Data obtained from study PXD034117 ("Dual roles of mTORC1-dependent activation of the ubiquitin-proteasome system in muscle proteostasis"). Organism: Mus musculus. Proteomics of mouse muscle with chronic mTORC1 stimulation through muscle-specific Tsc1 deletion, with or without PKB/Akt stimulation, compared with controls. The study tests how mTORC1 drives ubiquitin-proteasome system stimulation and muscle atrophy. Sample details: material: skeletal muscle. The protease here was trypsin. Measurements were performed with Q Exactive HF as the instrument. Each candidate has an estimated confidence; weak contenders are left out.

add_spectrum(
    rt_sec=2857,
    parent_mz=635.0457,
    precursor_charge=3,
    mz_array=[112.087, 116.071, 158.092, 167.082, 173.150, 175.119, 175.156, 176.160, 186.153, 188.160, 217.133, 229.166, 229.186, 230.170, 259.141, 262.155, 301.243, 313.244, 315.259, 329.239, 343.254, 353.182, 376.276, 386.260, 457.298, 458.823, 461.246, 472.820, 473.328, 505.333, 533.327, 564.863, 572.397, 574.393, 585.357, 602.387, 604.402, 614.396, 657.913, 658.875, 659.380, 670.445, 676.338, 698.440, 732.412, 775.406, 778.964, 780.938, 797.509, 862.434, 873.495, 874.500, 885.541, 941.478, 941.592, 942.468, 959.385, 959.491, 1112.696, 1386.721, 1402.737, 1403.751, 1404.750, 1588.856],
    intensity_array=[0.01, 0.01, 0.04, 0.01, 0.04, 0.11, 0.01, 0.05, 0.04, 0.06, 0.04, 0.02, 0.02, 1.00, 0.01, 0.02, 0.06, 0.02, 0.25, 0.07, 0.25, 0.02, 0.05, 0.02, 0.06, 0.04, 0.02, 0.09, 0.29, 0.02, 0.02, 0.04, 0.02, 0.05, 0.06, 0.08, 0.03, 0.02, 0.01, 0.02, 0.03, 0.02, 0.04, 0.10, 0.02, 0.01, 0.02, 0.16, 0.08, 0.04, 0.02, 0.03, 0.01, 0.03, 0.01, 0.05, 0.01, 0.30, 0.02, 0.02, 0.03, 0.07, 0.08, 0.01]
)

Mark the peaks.
175.119: y1 +R
461.246: y4 +NAT
676.338: y6 +SQ
775.406: y7 +V
862.434: y8 +S
959.491: y9 +P
658.875: y10++ +K(tmt)
732.412: y11++ +F
780.938: y12++ +P
343.254: b1 +(tmt)-L
472.820: b4++ +PFK(tmt)
564.863: b6++ +PS
614.396: b7++ +V
657.913: b8++ +S
778.964: b10++ +QN
158.092: y1-NH3
259.141: y2-NH3
941.478: y9-H2O
942.468: y9-NH3
315.259: a1
602.387: PFK(tmt) internal
885.541: PFK(tmt)PSV internal
112.087: imm(R-NH3)
230.170: whole tag
659.380: y10++ 13C

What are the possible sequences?
(tmt)-LPFK(tmt)PSVSQNATR
P(correct): 0.99
Competing matches: none
Likely also present: (tmt)-VQQLVPK(tmt), charge 2, m/z 635.42; its peaks: y1 376.276, b2 457.298, y2 473.328, y3 572.397, b3 585.357, b4 698.440, b5 797.509, y6 941.592